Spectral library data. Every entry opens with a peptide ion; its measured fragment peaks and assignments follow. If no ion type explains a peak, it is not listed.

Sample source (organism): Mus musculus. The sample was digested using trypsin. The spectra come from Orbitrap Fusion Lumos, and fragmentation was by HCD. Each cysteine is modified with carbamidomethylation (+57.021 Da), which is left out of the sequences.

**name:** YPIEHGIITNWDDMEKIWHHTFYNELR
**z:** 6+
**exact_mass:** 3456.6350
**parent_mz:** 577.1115
Ion m/z | Intensity | Annotation
102.055 | 6 | imm(E)
104.053 | 8 | imm(M)
110.072 | 27 | imm(H)
120.081 | 37 | imm(F)
136.076 | 100 | imm(Y)
159.092 | 76 | imm(W)
175.119 | 15 | y1
216.098 | 6 | int(TN)
221.128 | 7 | int(TF-CO)
233.128 | 6 | a2
249.123 | 5 | int(TF)
261.123 | 5 | b2
288.202 | 26 | y2
324.144 | 5 | int(WH)
417.244 | 11 | y3
503.770 | 6 | b9-H2O 2+
531.284 | 12 | y4
540.265 | 6 | y8 2+
673.655 | 8 | y15 3+
693.324 | 4 | y10-NH3 2+
694.347 | 9 | y5
712.002 | 11 | y16 3+
822.420 | 5 | y12 2+
841.417 | 8 | y6
878.443 | 5 | y13-NH3 2+
923.488 | 6 | b8
942.466 | 13 | y7
1079.518 | 7 | y8
Certainty: high